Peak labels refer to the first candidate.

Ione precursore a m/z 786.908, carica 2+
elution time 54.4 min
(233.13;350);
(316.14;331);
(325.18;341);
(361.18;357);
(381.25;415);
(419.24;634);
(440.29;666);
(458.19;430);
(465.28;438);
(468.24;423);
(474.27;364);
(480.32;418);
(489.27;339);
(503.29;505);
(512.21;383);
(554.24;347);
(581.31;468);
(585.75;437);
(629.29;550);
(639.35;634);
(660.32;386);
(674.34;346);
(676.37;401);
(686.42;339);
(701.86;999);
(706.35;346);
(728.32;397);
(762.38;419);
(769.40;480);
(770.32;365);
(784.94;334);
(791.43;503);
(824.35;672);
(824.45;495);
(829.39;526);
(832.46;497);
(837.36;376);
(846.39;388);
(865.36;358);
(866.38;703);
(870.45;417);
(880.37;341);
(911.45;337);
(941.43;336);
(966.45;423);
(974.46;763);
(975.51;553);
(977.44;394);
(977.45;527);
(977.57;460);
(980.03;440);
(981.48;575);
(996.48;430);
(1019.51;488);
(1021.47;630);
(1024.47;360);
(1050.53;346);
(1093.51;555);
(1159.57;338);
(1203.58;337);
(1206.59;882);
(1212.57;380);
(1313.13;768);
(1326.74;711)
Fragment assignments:
ion	m/z
y_3	419.24
y_6	706.35
y_7	866.38
y_10	1093.51
y_11	1206.59
y_13^2+	701.86
b_5	480.32
Peptide call: AVPVLAGVC(cam)ATDPFR
Certainty: good, 90%
PTMs: carbamidomethylation on C9; Formula: C70H113N19O20S; Calculated monoisotopic mass: 1571.8130 Da; Explained intensity: 15%; Cleavages seen: 6 of 14; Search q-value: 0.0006; Residues the ladder does not order: A1-V2, P3-V4, A6-V8, A10-D12, P13-R15

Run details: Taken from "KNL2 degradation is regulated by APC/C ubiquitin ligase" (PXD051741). Organism: Arabidopsis thaliana. Sample conditions: extract: IgG bead affinity purification, in-gel tryptic digest. Proteolysis was carried out with trypsin. Instrument: maXis.